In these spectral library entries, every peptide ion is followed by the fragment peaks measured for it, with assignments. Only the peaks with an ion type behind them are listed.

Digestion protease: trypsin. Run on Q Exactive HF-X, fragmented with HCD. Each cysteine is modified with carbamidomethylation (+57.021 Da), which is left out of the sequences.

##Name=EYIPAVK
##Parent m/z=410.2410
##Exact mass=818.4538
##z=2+
pk 102.057 4 = a1
pk 129.104 17 = y1-H2O
pk 130.088 13 = y1-NH3
pk 136.077 19 = immonium Y
pk 147.115 26 = y1
pk 207.642 7 = y4++
pk 228.174 2 = y2-H2O
pk 246.185 21 = y2
pk 265.122 18 = a2
pk 268.169 21 = internal-PAV
pk 275.104 6 = b2-H2O
pk 293.117 6 = b2
pk 317.222 12 = y3
pk 381.255 3 = internal-IPAV
pk 414.277 100 = y4
pk 527.361 11 = y5
How sure: confident, 99%

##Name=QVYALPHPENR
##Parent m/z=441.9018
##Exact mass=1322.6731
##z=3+
pk 102.057 30 = immonium E
pk 110.073 27 = immonium H
pk 136.078 76 = immonium Y
pk 175.122 15 = y1
pk 200.142 20 = a2
pk 210.126 9 = b2-H2O
pk 211.111 10 = b2-NH3
pk 249.127 8 = y4-H2O++
pk 258.135 14 = y4++
pk 289.166 16 = y2
pk 326.666 23 = y5++
pk 375.193 45 = y6++
pk 431.736 10 = y7++
pk 435.900 12 = parent-H2O+++
pk 444.228 13 = b4-H2O
pk 467.255 11 = y8++
pk 515.264 100 = y4
pk 548.788 8 = y9++
pk 557.317 24 = b5-H2O
pk 652.324 12 = y5
pk 749.379 39 = y6
How sure: fairly confident, 90%

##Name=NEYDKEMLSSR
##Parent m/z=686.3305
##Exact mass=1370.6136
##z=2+
pk 102.057 20 = immonium E
pk 136.078 50 = immonium Y
pk 175.121 30 = y1
pk 216.101 60 = a2
pk 226.086 26 = b2-H2O
pk 244.096 100 = b2
pk 349.188 41 = y3
pk 407.160 29 = b3
pk 425.733 17 = y7++
pk 462.271 32 = y4
pk 564.779 53 = y9++
pk 593.316 57 = y5
pk 620.296 22 = y10-H2O++
pk 629.293 20 = y10++
pk 677.310 18 = parent-H2O++
pk 677.808 76 = parent-NH3++
pk 722.359 70 = y6
pk 850.454 51 = y7
pk 965.484 65 = y8
pk 1128.548 52 = y9
How sure: fairly confident, 90%

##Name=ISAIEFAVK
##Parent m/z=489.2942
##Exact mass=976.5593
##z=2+
pk 120.083 23 = immonium F
pk 129.104 7 = y1-H2O
pk 130.088 5 = y1-NH3
pk 147.115 13 = y1
pk 157.136 9 = internal-AI-CO
pk 171.115 4 = internal-AV
pk 173.131 47 = a2
pk 183.115 27 = b2-H2O
pk 185.131 5 = internal-AI
pk 201.126 48 = b2
pk 246.184 10 = y2
pk 254.154 19 = b3-H2O
pk 272.164 8 = b3
pk 277.122 9 = internal-EF
pk 314.176 4 = internal-AIE
pk 317.223 12 = y3
pk 348.160 8 = internal-EFA
pk 401.210 6 = internal-SAIE
pk 461.244 8 = internal-AIEF
pk 464.293 23 = y4
pk 593.337 29 = y5
pk 706.423 27 = y6
pk 777.462 60 = y7
pk 846.487 4 = y8-H2O
pk 864.494 100 = y8
How sure: confident, 99%